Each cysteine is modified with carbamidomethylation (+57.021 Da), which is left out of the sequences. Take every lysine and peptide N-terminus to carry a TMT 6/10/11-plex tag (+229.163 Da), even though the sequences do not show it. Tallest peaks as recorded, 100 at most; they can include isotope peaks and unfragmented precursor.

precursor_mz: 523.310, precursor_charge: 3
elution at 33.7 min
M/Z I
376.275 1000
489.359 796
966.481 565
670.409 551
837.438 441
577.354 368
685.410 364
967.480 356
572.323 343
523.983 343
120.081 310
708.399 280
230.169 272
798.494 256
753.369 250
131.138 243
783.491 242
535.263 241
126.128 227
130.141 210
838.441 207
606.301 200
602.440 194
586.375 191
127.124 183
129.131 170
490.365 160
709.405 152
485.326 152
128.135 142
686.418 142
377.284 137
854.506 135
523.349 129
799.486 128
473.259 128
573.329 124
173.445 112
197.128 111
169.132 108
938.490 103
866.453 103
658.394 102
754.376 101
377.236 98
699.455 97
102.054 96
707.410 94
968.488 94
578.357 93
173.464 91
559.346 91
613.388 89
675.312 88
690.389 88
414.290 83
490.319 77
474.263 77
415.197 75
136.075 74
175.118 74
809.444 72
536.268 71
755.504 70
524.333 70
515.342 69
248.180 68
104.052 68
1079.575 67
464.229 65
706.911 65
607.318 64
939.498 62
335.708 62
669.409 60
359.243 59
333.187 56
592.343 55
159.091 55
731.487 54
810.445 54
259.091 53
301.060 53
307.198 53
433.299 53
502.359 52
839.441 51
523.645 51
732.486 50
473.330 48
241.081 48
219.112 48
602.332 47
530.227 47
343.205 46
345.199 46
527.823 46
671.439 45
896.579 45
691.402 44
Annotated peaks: y1+ (376.28), y2+ (489.36), y3+ (602.44), y4+ (731.49), b1+ (377.24), b2+ (490.32), b3+ (577.35), b4+ (708.40), b5+ (837.44), b6+ (966.48), b3-H2O+ (559.35), b4-H2O+ (690.39), a5+ (809.44), a6+ (938.49), E immonium (102.05), M immonium (104.05), F immonium (120.08), cleaved tag (230.17), reporter ion (126.13), reporter ion (127.12), reporter ion (128.14), reporter ion (129.13), reporter ion (130.14), reporter ion (131.14), y2+ iso1 (490.37), b3+ iso1 (578.36), b4+ iso1 (709.41), y4+ iso1 (732.49), a5+ iso1 (810.45), b5+ iso1 (838.44), b5+ iso2 (839.44), a6+ iso1 (939.50), b6+ iso1 (967.48), b6+ iso2 (968.49)
Plausible peptides:
* FISMEEIIK | confident
Theoretical neutral mass: 1566.9097 Da
Matched intensity: 50%
Cleavages seen: 8 of 8
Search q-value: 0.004
Measured neutral mass: 1566.908 Da

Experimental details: The sample was taken from Arabidopsis thaliana. The sample: material: seedling. Proteins were proteolysed with trypsin. Peptides were fragmented with HCD and the spectra were recorded on Q Exactive.